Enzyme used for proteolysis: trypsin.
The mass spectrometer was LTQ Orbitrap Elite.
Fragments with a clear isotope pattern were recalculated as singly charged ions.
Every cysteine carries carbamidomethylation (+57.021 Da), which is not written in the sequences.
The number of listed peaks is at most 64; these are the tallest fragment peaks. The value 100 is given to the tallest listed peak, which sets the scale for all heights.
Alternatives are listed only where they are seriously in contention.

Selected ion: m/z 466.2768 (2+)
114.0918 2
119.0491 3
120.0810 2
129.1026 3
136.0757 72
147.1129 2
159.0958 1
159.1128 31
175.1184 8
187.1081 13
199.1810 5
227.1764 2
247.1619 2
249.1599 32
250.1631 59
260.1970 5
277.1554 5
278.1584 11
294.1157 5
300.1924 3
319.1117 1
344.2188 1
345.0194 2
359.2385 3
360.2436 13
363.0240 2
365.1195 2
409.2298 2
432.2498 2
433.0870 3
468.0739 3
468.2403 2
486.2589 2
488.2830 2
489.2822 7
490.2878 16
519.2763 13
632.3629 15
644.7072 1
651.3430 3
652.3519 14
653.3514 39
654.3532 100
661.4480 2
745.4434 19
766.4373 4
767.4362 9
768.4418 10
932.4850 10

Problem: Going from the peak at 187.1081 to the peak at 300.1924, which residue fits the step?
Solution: With a residue mass of 113.0841, leucine or isoleucine (L/I) matches the gap of 113.0843.

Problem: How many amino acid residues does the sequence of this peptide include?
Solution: Length: 9 residues.

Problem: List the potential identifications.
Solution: SVLISGDIK, 99%

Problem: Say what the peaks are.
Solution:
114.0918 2 ?
119.0491 3 ?
120.0810 2 ?
129.1026 3 y1-H2O
136.0757 72 ?
147.1129 2 y1
159.0958 1 ?
159.1128 31 a2
175.1184 8 ?
187.1081 13 b2
199.1810 5 ?
227.1764 2 ?
247.1619 2 ?
249.1599 32 ?
250.1631 59 ?
260.1970 5 y2
277.1554 5 ?
278.1584 11 ?
294.1157 5 ?
300.1924 3 b3
319.1117 1 ?
344.2188 1 ?
345.0194 2 ?
359.2385 3 ?
360.2436 13 ?
363.0240 2 ?
365.1195 2 ?
409.2298 2 ?
432.2498 2 y4
433.0870 3 ?
468.0739 3 ?
468.2403 2 ?
486.2589 2 ?
488.2830 2 ?
489.2822 7 ?
490.2878 16 ?
519.2763 13 y5
632.3629 15 y6
644.7072 1 ?
651.3430 3 ?
652.3519 14 ?
653.3514 39 ?
654.3532 100 b7-H2O
661.4480 2 ?
745.4434 19 y7
766.4373 4 ?
767.4362 9 b8-H2O
768.4418 10 ?
932.4850 10 ?

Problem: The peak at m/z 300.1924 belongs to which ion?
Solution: At m/z 300.1924 the ion is b3, which denotes the first 3 residues (SVL), charge 1+.

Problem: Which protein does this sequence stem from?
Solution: Protein FAM98B (FAM98B, Q52LJ0), residues 96 to 104.

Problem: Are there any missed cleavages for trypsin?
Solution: None.

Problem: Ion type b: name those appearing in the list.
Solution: b2 and b3.